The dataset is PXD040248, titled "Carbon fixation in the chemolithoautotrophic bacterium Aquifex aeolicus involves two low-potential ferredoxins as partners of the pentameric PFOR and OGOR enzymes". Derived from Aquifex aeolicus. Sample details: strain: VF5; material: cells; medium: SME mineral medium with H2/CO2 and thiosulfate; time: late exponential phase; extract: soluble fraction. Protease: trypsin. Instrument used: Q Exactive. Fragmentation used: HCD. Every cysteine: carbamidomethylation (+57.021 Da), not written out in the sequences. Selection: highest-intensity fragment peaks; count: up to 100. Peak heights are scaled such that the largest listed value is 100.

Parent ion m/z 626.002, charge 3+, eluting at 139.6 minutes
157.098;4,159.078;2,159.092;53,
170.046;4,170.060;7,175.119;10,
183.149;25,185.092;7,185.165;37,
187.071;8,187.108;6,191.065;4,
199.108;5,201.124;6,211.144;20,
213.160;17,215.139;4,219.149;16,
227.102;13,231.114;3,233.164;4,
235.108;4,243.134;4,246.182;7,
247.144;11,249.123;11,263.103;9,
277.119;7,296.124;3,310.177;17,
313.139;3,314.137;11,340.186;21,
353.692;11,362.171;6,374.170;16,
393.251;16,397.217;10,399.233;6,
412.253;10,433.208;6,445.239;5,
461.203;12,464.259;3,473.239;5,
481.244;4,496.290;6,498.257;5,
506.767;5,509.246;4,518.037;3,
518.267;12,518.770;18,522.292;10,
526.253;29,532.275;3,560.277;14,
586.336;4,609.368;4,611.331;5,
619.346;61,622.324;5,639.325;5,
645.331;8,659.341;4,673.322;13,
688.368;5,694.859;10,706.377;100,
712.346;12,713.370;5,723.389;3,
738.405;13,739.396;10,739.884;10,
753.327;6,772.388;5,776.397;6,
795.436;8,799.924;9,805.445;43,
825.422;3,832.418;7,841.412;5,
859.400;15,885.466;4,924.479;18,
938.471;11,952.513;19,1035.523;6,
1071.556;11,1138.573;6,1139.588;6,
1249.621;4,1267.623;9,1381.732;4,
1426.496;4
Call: VIWPLEGEFVSPEFVK
Estimated probability: 99%
Mods: none
Chemical formula: C92H134N18O24
Share of listed intensity explained: 71%
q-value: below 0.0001
Protein's organism: Aquifex aeolicus
Marked peaks: int SP-CO (157.10), int EG-CO (159.08), Imm-W (159.09), int PL-CO (183.15), int SP (185.09), a2 (185.17), int EG (187.07), int VS (187.11), int PE-CO (199.11), int PL (211.14), b2 (213.16), int LE-CO (215.14), int FV-CO (219.15), int PE (227.10), int LE (243.13), y2 (246.18), int FV (247.14), int EF-CO (249.12), int EF (277.12), int SPE-H2O (296.12), y5²⁺ (310.18), int SPE (314.14), int PLE (340.19), y6²⁺ (353.69), int PEF (374.17), y3 (393.25), b3 (399.23), int GEFV (433.21), int SPEF (461.20), int PEFV (473.24), b4 (496.29), y4 (522.29), int PLEGE (526.25), y9-H2O²⁺ (532.28), b5 (609.37), y5 (619.35), int PLEGEF (673.32), y6-H2O (688.37), y6 (706.38), b6 (738.41), y13²⁺ (739.40), b7 (795.44), y7 (805.45), y14²⁺ (832.42), b8 (924.48), y8 (952.51), b9 (1071.56), y10 (1138.57), y11-H2O (1249.62), y11 (1267.62)
Likely also present: FDVFITDPPETFAAFR, charge 3, m/z 624.98; its peaks: y1 (175.12), b2 (263.10), b3 (362.17), y4 (464.26), y5 (611.33), b5 (622.32), y8 (938.47), y9 (1035.52)